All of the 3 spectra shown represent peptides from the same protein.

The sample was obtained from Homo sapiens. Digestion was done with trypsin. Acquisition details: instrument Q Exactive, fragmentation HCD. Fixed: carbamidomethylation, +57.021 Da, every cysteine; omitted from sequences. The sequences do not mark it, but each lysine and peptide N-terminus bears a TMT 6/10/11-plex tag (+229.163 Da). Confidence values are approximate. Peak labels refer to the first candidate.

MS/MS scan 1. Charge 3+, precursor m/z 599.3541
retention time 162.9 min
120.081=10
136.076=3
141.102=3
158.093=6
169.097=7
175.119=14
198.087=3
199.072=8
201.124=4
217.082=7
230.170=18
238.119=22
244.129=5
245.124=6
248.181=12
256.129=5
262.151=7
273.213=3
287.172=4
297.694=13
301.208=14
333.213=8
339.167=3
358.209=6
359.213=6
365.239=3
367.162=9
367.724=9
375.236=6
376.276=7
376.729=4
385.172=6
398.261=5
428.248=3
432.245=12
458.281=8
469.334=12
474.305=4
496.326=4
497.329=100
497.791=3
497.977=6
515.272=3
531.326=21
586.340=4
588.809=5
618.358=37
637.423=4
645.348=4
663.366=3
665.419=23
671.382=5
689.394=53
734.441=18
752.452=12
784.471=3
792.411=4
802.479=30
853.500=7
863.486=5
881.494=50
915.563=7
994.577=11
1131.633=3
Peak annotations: 175.119 (y1 +R); 262.151 (y2 +S); 375.236 (y3 +L); 474.305 (y4 +V); 531.326 (y5 +G); 618.358 (y6 +S); 689.394 (y7 +A); 802.479 (y8 +L); 915.563 (y9 +L); 458.281 (y9^2); 1131.633 (y11 +SE); 301.208 (b1 +A); 398.261 (b2 +P); 497.329 (b3 +V); 665.419 (b5 +PA); 752.452 (b6 +S); 881.494 (b7 +E); 994.577 (b8 +L); 158.093 (y1-17); 245.124 (y2-17); 358.209 (y3-17); 671.382 (y7-18); 784.471 (y8-18); 734.441 (b6-18); 863.486 (b7-18); 273.213 (a1); 469.334 (a3); 637.423 (a5); 853.500 (a7); 141.102 (PA-28 internal); 169.097 (PA internal); 199.072 (SE-18 internal); 201.124 (LS internal); 217.082 (SE internal); 238.119 (PAS-18 internal); 244.129 (SGV internal); 256.129 (PAS internal); 385.172 (PASE internal); 230.170 (tag ion)
First choice: APVPASELLASGVLSR
ID confidence: confident, 99%

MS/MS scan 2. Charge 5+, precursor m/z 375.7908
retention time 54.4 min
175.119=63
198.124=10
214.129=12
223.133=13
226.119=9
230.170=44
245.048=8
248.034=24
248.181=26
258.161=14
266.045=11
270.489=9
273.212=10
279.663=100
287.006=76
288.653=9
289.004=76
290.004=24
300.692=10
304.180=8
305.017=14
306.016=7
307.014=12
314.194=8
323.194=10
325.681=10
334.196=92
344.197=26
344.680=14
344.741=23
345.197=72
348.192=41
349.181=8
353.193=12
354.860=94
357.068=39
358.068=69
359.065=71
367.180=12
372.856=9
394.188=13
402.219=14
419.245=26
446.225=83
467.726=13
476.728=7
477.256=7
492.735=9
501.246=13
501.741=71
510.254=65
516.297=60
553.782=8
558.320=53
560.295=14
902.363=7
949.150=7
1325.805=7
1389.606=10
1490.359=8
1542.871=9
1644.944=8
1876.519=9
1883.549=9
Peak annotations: 175.119 (y1 +R); 394.188 (y9^3); 345.197 (b1 +D); 402.219 (b2 +G); 558.320 (b3 +R); 279.663 (b3^2); 348.192 (b4^2 +H); 553.782 (b8^2); 314.194 (y2-17); 477.256 (y3-17); 230.170 (tag ion)
First choice: DGRHPQGEQM(+15.99)YRR
ID confidence: confident, 98%

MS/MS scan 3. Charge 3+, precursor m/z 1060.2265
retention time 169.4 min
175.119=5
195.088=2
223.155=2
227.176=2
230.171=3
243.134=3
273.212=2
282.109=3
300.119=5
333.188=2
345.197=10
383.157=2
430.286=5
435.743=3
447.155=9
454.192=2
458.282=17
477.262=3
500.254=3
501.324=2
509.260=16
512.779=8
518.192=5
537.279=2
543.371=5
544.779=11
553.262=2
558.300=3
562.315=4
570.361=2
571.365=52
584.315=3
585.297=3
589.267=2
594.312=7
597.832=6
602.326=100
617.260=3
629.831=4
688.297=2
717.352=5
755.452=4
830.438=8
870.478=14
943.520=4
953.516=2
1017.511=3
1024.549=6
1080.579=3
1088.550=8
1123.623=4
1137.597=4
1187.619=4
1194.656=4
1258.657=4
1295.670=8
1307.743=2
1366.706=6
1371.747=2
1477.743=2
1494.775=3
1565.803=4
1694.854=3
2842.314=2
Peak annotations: 175.119 (y1 +R); 333.188 (y3 +SA); 602.326 (y6 +PAT); 717.352 (y7 +D); 830.438 (y8 +I); 943.520 (y9 +I); 1080.579 (y10 +H); 1137.597 (y11 +G); 1295.670 (y13 +GT); 1366.706 (y14 +A); 1494.775 (y15 +Q); 1565.803 (y16 +A); 1694.854 (y17 +E); 345.197 (b1 +D); 458.282 (b2 +L); 571.365 (b3 +L); 755.452 (b5 +PS); 870.478 (b6 +D); 1017.511 (b7 +M(+15.99)); 1088.550 (b8 +A); 1187.619 (b9 +V); 1258.657 (b10 +A); 1371.747 (b11 +L); 584.315 (y6-18); 585.297 (y6-17); 1477.743 (y15-17); 953.516 (b7-64); 1024.549 (b8-64); 1123.623 (b9-64); 1194.656 (b10-64); 1307.743 (b11-64); 430.286 (a2); 543.371 (a3); 195.088 (GH internal); 227.176 (LL internal); 243.134 (LE internal); 282.109 (PSD-18 internal); 300.119 (PSD internal); 447.155 (PSDM(+15.99) internal); 518.192 (PSDM(+15.99)A internal); 617.260 (PSDM(+15.99)AV internal); 230.171 (tag ion)
First choice: DLLPSDM(+15.99)AVALLEAQAGTGHIIDPATSAR
ID confidence: confident, 99%

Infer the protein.
Plectin (PLEC, Q15149).